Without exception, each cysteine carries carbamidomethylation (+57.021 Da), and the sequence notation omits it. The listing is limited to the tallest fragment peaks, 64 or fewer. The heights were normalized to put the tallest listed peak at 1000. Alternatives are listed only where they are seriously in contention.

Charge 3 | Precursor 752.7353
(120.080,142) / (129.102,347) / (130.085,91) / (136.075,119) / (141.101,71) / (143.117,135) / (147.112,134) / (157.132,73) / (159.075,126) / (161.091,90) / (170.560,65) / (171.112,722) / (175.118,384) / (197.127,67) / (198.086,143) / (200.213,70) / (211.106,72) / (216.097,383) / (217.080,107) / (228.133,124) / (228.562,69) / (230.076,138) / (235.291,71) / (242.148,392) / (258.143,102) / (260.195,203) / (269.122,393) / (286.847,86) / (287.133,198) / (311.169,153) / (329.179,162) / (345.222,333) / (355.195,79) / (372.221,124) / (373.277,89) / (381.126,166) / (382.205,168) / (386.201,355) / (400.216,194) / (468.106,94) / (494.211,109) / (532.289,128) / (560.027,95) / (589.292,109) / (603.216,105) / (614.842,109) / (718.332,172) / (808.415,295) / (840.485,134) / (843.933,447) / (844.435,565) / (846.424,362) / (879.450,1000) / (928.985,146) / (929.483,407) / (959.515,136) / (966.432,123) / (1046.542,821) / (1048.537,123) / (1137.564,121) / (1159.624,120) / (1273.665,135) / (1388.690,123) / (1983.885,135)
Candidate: IGASAVAALNDNISIKEEDVAR
ID confidence: 99%
Elemental formula: C95H162N28O35
Theoretical neutral mass: 2255.1757 Da
Precursor error: +3.7 ppm
Explained intensity: 64%
Bonds covered: 17 of 21
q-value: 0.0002
Protein's organism: Saccharomyces cerevisiae
Annotated peaks:
143.12  a2
159.08  int(AS)
171.11  b2
175.12  y1
198.09  int(GAS-H2O)
216.10  int(GAS)
228.13  int(LN)
230.08  int(ND)
242.15  b3
258.14  int(KE)
287.13  int(GASA)
311.17  b4-H2O
329.18  b4
345.22  y3
372.22  a5
382.21  b5-H2O
400.22  b5
589.29  y5
718.33  y6
808.42  y14(2+)
843.93  y15(2+)
844.44  y15(2+) 13C
846.42  y7
879.45  y16(2+)
928.99  y17(2+)
959.52  y8
1046.54  y9
1159.62  y10
1273.67  y11
1388.69  y12

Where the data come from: Origin (species): Saccharomyces cerevisiae. Sample conditions: strain: BY4742 derivative; material: purified oligosaccharyltransferase complex; genotype: OST3 complex only (ost6 deletion, OST3 overexpression, OST4-1D4 tag); extract: tryptic peptides, EndoH deglycosylated. The peptides come from proteins digested with trypsin. How were the spectra acquired? On Q Exactive, using HCD.